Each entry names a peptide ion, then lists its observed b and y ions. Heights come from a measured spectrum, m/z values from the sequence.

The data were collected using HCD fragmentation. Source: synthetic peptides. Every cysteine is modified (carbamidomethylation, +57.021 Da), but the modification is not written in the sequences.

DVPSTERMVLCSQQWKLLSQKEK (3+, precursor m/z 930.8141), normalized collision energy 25
147.1128	61	y1
215.1026	65	b2
276.1554	94	y2
404.2504	46	y3
487.3057	23	y8++
532.3090	20	y4
580.3453	36	y9++
619.3409	100	y5
732.4250	62	y6
816.3795	36	b14++
831.9352	25	y13++
845.5091	99	y7
909.4191	39	b15++
973.6041	65	y8
1015.4877	36	b9
1030.0087	52	b17++
1086.5507	32	b18++
1128.5718	40	b10
1258.1434	44	b21++
1288.6698	69	y21++

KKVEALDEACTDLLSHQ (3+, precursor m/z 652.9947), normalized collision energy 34
129.1022	34	b2++
147.0764	42	y1
257.1972	15	b2
284.1353	100	y2
335.2183	2	b6++
356.2656	8	b3
371.1674	96	y3
392.7318	21	b7++
457.2531	14	b8++
484.2514	61	y4
487.2240	10	y8++
492.7717	12	b9++
556.3453	24	b5
572.7870	3	b10++
597.3355	46	y5
669.4294	26	b6
680.8243	9	b12++
712.3624	59	y6
784.4564	36	b7
813.4101	71	y7
913.4989	30	b8
973.4407	33	y8
984.5360	36	b9
1044.4779	10	y9
1144.5667	5	b10

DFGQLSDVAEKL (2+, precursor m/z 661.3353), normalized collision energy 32
132.1019	3	y1
260.1969	62	y2
263.1026	100	b2
320.1241	24	b3
381.2056	1	y7++
389.2395	23	y3
448.1827	33	b4
460.2766	46	y4
501.7769	1	y9++
530.2877	3	y10++
559.3450	27	y5
561.2667	17	b5
648.2988	5	b6
674.3719	23	y6
761.4039	100	y7
763.3257	3	b7
862.3941	3	b8
874.4880	90	y8
933.4312	2	b9
1002.5466	10	y9
1059.5681	83	y10
1062.4739	2	b10

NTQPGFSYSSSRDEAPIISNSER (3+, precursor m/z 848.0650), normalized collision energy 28
175.1190	4	y1
216.0979	10	b2
344.1565	9	b3
458.2484	6	y8++
505.2365	3	y4
592.2686	3	y5
705.3526	4	y6
824.4003	6	y15++
905.9319	8	y16++
915.4894	7	y8
949.4479	9	y17++
1022.9822	5	y18++
1051.4929	4	y19++
1100.0193	100	y20++
1164.0486	8	y21++

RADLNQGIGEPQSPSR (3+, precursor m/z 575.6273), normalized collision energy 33
175.1190	11	y1
262.1510	1	y2
285.6534	10	b5++
336.1772	44	y6++
343.1725	17	b3
349.6826	13	b6++
359.2037	10	y3
378.1934	30	b7++
429.2092	3	y8++
434.7354	1	b8++
446.2358	20	y4
456.2565	14	b4
463.2462	2	b9++
514.2620	1	y10++
570.2994	26	b5
574.2944	10	y5
576.2938	14	b11++
635.3127	1	y12++
671.3471	100	y6
698.3580	11	b6
749.3682	2	y14++
755.3795	76	b7
800.3897	8	y7
857.4112	71	y8
868.4636	12	b8
925.4850	10	b9
970.4952	5	y9
1027.5167	9	y10
1054.5276	16	b10

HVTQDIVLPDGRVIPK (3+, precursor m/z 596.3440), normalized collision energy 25
147.1128	13	y1
237.1346	36	b2
244.1656	37	y2
335.2239	17	y6++
347.6796	19	b6++
397.2138	27	b7++
441.2638	40	y8++
497.8058	18	y9++
581.2678	20	b5
603.8821	4	y11++
694.3519	40	b6
715.8912	10	b13++
725.4248	4	y13++
772.4332	64	b14++
775.9487	69	y14++
793.4203	65	b7
825.4828	15	y15++
881.5203	100	y8
906.5043	21	b8
994.6044	21	y9
1093.6729	3	y10

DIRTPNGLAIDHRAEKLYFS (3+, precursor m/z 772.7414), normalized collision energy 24
253.1183	14	y2
416.1816	6	y3
469.7563	3	b9++
575.8038	100	y9++
657.3607	3	y5
689.8593	3	y11++
830.4317	11	b15++
894.4792	10	b16++
938.5054	4	b9
951.0212	18	b17++
1032.5529	13	b18++
1166.6165	35	b11

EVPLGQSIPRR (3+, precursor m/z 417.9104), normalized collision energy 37
175.1190	32	y1
214.6400	3	y3++
229.1183	5	b2
271.1821	3	y4++
314.6981	4	y5++
331.2201	1	y2
378.7274	7	y6++
407.2381	85	y7++
428.2728	18	y3
463.7802	100	y8++
512.3065	51	y9++
541.3569	3	y4
628.3889	10	y5
756.4475	2	y6
813.4689	17	y7
926.5530	6	y8